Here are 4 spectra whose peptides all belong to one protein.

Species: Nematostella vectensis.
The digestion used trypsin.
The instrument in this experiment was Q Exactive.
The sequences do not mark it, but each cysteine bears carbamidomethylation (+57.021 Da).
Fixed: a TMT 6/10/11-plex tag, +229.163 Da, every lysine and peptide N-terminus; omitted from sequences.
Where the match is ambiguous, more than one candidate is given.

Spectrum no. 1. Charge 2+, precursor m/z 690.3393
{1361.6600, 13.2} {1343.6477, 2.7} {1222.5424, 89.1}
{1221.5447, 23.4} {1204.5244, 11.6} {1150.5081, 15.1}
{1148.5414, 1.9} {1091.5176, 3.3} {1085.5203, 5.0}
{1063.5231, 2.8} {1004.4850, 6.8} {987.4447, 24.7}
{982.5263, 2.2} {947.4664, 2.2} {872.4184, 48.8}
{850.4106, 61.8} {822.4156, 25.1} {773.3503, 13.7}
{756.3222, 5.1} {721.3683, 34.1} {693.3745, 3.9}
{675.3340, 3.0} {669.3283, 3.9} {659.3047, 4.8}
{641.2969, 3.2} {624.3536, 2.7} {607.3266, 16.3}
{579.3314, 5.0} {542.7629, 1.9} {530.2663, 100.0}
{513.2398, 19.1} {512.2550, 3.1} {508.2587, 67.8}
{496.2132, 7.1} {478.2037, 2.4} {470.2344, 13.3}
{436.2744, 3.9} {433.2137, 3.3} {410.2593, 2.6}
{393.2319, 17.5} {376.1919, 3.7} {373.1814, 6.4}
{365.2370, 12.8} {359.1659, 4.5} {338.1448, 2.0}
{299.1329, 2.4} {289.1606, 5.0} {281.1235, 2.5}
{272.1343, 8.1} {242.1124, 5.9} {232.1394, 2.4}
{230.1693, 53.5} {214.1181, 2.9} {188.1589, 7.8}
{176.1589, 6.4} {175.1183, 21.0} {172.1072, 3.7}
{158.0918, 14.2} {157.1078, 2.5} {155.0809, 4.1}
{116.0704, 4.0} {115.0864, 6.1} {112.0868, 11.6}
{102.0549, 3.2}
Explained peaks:
- imm. E, 102.0549
- imm. R-17, 112.0868
- int. PG, 155.0809
- y1-18, 157.1078
- y1-17, 158.0918
- y1, 175.1183
- int. VN, 214.1181
- cleaved tag, 230.1693
- y2, 232.1394
- int. PGS, 242.1124
- y3-17, 272.1343
- y3, 289.1606
- int. PGSG, 299.1329
- y4-17, 359.1659
- a1, 365.2370
- y4, 376.1919
- b1, 393.2319
- y5, 433.2137
- b2, 508.2587
- y6-18, 512.2550
- y6-17, 513.2398
- y6, 530.2663
- a3, 579.3314
- b3, 607.3266
- y7-18, 641.2969
- y7, 659.3047
- a4, 693.3745
- b4, 721.3683
- y8-17, 756.3222
- y8, 773.3503
- a5, 822.4156
- b5, 850.4106
- y9, 872.4184
- b6, 947.4664
- y10, 987.4447
- b7, 1004.4850
- a8, 1063.5231
- b8, 1091.5176
- b9, 1148.5414
Best hit: YDVNEPGSGGR (99%)

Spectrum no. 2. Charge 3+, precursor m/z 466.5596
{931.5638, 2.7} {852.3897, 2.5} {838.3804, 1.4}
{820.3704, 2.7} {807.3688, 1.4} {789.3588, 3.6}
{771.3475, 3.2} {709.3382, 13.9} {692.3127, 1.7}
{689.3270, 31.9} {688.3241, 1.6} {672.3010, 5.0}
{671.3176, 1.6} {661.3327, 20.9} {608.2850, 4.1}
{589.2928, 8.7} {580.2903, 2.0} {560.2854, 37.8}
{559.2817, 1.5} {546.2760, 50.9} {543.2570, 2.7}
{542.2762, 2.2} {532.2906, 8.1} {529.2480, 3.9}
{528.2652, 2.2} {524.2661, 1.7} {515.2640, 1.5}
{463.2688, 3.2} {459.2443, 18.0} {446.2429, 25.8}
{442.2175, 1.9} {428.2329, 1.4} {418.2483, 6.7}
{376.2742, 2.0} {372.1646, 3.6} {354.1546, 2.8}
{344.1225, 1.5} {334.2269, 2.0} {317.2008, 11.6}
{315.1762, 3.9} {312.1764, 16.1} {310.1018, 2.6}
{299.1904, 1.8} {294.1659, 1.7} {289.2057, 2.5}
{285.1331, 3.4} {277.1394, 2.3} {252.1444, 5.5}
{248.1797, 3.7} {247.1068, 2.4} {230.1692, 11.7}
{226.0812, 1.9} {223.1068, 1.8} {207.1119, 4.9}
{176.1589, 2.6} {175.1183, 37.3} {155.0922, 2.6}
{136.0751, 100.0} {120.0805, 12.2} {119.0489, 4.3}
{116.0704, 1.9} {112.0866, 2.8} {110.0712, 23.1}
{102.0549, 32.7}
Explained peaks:
- imm. E, 102.0549
- imm. H, 110.0712
- imm. R-17, 112.0866
- imm. F, 120.0805
- imm. Y, 136.0751
- y1, 175.1183
- cleaved tag, 230.1692
- int. FH, 285.1331
- a1, 289.2057
- y2-18, 294.1659
- y2, 312.1764
- b1, 317.2008
- int. SFH-18, 354.1546
- int. SFH, 372.1646
- a2, 418.2483
- b2-18, 428.2329
- y3-17, 442.2175
- b2, 446.2429
- y3, 459.2443
- y4-18, 528.2652
- y4-17, 529.2480
- a3, 532.2906
- b3-18, 542.2762
- b3-17, 543.2570
- y4, 546.2760
- b3, 560.2854
- a4, 661.3327
- b4-18, 671.3176
- b4-17, 672.3010
- b4, 689.3270
- y5-17, 692.3127
- y5, 709.3382
- y6-18, 820.3704
- y6, 838.3804
- b5, 852.3897
Best hit: SENEYSFHR (99%)

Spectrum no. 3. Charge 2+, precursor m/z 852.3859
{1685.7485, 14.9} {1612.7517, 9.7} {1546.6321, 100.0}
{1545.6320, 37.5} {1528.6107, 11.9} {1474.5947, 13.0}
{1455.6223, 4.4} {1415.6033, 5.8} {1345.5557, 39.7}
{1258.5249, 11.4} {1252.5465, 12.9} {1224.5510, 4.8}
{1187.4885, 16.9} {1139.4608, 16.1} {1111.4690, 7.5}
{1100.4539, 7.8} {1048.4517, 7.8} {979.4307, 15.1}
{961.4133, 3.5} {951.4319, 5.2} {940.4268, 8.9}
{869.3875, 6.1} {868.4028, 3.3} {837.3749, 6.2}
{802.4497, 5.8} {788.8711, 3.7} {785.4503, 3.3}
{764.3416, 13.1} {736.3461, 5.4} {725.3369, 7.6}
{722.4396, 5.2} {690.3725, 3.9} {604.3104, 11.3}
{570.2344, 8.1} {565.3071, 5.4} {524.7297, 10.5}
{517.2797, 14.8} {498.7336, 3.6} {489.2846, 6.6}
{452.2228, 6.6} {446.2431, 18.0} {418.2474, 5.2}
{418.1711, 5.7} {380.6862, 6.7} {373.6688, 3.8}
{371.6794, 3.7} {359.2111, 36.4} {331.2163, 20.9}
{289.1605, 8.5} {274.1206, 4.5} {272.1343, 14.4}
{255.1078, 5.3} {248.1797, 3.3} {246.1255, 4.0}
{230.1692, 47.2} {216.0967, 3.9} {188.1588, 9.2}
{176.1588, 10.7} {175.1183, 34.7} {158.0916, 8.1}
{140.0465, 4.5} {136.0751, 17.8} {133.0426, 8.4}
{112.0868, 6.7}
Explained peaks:
- imm. R-17, 112.0868
- imm. C(cam), 133.0426
- imm. Y, 136.0751
- y1-17, 158.0916
- y1, 175.1183
- int. SQ, 216.0967
- cleaved tag, 230.1692
- int. CL-28, 246.1255
- y2-17, 272.1343
- int. CL, 274.1206
- y2, 289.1605
- a1, 331.2163
- b1, 359.2111
- a2, 418.2474
- b2, 446.2431
- y3, 452.2228
- a3, 489.2846
- b3, 517.2797
- y4, 565.3071
- b4, 604.3104
- y5, 725.3369
- a5, 736.3461
- b5, 764.3416
- y7, 940.4268
- a7, 951.4319
- b7-18, 961.4133
- b7, 979.4307
- y8, 1100.4539
- a8, 1111.4690
- b8, 1139.4608
- y9, 1187.4885
- a9, 1224.5510
- b9, 1252.5465
- y10, 1258.5249
- y11, 1345.5557
- b10, 1415.6033
Best hit: ESASCSQCLYNR (99%)

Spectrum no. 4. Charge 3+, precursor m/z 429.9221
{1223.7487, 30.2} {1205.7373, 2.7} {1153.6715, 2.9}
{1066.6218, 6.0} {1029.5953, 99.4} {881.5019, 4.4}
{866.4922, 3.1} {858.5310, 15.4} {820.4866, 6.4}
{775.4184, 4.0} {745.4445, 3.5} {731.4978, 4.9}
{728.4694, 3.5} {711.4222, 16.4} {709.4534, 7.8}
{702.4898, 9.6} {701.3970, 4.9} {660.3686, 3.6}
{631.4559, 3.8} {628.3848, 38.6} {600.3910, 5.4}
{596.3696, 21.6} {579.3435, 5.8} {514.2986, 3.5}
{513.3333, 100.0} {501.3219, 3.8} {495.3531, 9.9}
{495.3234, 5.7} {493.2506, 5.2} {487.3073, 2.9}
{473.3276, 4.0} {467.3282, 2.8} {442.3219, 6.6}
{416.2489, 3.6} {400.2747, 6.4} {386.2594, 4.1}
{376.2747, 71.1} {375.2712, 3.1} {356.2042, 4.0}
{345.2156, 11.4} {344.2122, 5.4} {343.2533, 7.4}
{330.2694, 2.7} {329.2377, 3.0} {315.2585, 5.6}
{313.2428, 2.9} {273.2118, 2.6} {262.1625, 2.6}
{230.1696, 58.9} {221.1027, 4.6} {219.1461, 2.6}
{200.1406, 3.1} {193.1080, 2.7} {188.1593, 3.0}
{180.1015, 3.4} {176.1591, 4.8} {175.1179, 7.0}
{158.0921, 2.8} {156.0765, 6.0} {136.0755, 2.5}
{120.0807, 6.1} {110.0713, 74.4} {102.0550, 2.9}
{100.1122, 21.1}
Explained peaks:
- imm. H, 110.0713
- cleaved tag, 230.1696
- a1, 315.2585
- b1, 343.2533
- y1, 376.2747
- b2, 400.2747
- a3, 487.3073
- y2-18, 495.3234
- y2, 513.3333
- y3-64, 596.3696
- a4, 600.3910
- b4, 628.3848
- y3, 660.3686
- y4-64, 709.4534
- b5-64, 711.4222
- b5, 775.4184
- y6-64, 881.5019
Best hit: IGDLM[Oxidation]HK (98%)

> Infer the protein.
FERM, RhoGEF and pleckstrin domain-containing protein 2 (NEMVEDRAFT_v1g216385, A7SRN5).

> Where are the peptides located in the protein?
YDVNEPGSGGR (5-15), IGDLMHK (780-786), ESASCSQCLYNR (1017-1028), SENEYSFHR (1218-1226).

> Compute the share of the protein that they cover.
Residues covered: 39; residues in the protein: 1253; coverage: 3%.